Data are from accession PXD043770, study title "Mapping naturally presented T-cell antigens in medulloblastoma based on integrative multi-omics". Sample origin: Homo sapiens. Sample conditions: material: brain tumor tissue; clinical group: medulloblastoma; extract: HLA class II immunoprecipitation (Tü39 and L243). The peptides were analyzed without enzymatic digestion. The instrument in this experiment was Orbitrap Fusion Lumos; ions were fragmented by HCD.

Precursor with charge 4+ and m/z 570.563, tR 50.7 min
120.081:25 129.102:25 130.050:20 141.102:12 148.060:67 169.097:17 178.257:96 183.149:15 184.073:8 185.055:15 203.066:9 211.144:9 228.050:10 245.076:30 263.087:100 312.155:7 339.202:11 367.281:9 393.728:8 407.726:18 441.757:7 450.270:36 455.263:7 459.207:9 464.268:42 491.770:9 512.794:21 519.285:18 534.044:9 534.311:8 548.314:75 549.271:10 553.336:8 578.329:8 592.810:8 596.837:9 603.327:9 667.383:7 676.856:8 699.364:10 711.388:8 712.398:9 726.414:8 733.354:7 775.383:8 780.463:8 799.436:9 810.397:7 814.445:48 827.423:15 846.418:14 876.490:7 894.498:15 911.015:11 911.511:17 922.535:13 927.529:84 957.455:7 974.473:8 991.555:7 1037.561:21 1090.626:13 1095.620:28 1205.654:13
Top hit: KPKDPTFIPAPIQAKTSPVDE
Est. probability: 99%
Elemental formula: C104H167N25O32
Calculated mass: 2278.2209 Da
Share of listed intensity explained: 62%
Backbone bonds with an ion: 12 of 20
Protein match: Angiotensinogen (AGT, P01019)
Neutral mass: 2278.223 Da
Order taken from the database: K1-T6, K15-S17, P18-V19
Peaks accounted for: 120.081 [immonium F], 130.050 [y1-H2O], 141.102 [PA-CO internal], 148.060 [y1], 169.097 [PA internal], 183.149 [IP-CO internal], 211.144 [IP internal], 245.076 [y2-H2O], 263.087 [y2], 312.155 [PVD internal], 339.202 [PIQ internal], 407.726 [b7^2], 455.263 [b8-H2O^2], 459.207 [y4], 464.268 [b8^2], 512.794 [b9^2], 548.314 [b10^2], 578.329 [PAPIQA internal], 592.810 [y11^2], 596.837 [b11^2], 667.383 [b6], 676.856 [y13^2], 711.388 [b20^3], 775.383 [y7], 814.445 [b7], 846.418 [y8], 911.015 [b17^2], 911.511 [b17^2 13C], 927.529 [b8], 957.455 [y9-NH3], 974.473 [y9], 1095.620 [b10]